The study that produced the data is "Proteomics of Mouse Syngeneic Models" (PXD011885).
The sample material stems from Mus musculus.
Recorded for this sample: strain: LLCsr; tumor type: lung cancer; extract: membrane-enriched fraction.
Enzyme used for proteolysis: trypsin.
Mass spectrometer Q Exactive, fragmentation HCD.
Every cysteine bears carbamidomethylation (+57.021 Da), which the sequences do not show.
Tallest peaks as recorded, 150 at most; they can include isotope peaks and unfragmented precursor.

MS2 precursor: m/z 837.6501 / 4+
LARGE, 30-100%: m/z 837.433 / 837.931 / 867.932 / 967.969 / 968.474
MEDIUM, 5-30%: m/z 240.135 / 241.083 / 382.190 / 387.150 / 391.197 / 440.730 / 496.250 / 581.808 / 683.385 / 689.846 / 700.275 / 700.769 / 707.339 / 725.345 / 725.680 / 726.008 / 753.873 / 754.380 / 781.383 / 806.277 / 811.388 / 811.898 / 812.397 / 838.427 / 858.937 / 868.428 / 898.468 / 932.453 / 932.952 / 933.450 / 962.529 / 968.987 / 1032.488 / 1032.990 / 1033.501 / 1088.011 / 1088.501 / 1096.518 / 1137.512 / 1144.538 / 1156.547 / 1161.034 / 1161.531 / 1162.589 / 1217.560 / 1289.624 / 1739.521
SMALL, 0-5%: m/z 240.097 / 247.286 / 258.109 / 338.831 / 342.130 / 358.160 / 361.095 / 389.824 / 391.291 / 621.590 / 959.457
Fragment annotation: 240.10 int EQ-H2O, 240.14 b3, 258.11 int EQ, 358.16 int VEE, 387.15 int EEQ, 496.25 b6, 581.81 y10 2+, 683.39 y6, 689.85 y12 2+, 753.87 y13 2+, 754.38 y13 2+ 13C, 781.38 b9-H2O, 811.39 y14 2+, 867.93 y15 2+, 868.43 y15 2+ 13C, 898.47 b10, 932.45 y16 2+, 932.95 y16 2+ 13C, 933.45 y16 2+ 13C2, 959.46 y17-NH3 2+, 967.97 y17 2+, 968.47 y17 2+ 13C, 1032.49 y18 2+, 1032.99 y18 2+ 13C, 1088.01 y19-NH3 2+, 1096.52 y19 2+, 1156.55 b12, 1161.03 y20 2+, 1161.53 y20 2+ 13C
Match: PAAAGQTTTVEEQEAELDQTDGHREPPQSVR, high, 90%
PTMs: none
Molecular formula: C137H219N43O55
Monoisotopic mass: 3346.5662 Da
Matched intensity: 54%
Bonds covered: 14 of 30
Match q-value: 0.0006
Organism: Mus musculus
Measured neutral mass: 3346.571 Da
Order not fixed by the main ion series: P1-A3, A4-Q6, T7-V10, T20-D21, G22-E25, P26-R31